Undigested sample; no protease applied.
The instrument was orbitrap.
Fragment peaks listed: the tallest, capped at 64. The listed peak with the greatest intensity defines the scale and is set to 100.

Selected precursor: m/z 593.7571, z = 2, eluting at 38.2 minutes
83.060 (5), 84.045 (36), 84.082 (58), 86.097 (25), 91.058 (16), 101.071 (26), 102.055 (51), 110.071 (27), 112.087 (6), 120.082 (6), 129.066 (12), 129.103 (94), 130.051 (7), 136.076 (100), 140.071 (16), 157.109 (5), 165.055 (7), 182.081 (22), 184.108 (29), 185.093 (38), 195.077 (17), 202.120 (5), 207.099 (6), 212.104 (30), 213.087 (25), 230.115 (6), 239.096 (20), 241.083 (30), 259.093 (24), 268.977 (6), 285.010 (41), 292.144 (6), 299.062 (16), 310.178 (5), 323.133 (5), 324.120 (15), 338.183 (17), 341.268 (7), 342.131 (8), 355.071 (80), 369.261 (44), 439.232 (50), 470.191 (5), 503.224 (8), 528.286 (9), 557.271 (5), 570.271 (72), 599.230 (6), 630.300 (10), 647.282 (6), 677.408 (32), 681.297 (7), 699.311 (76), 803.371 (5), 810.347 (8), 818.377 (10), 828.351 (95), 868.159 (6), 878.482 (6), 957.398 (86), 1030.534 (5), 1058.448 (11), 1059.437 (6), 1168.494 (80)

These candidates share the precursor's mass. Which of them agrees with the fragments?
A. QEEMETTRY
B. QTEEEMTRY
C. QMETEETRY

B, sequence QTEEEMTRY. b and y ions matched to peaks: 5 for A, 10 for B and 5 for C.

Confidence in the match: secure, 99%
Fragment ions:
imm(E-H2O)	84.045
a1	101.071
imm(E)	102.055
imm(R-NH3)	112.087
imm(Y)	136.076
y1	182.081
a2	202.120
b2-H2O	212.104
b2-NH3	213.087
b2	230.115
EE-H2O internal	241.083
EE internal	259.093
y2	338.183
b3-NH3	342.131
y3	439.232
b4-H2O	470.191
b8^2	503.224
y4	570.271
b5-H2O	599.230
y5-H2O	681.297
y5	699.311
y6-H2O	810.347
y6	828.351
y7	957.398
y8	1058.448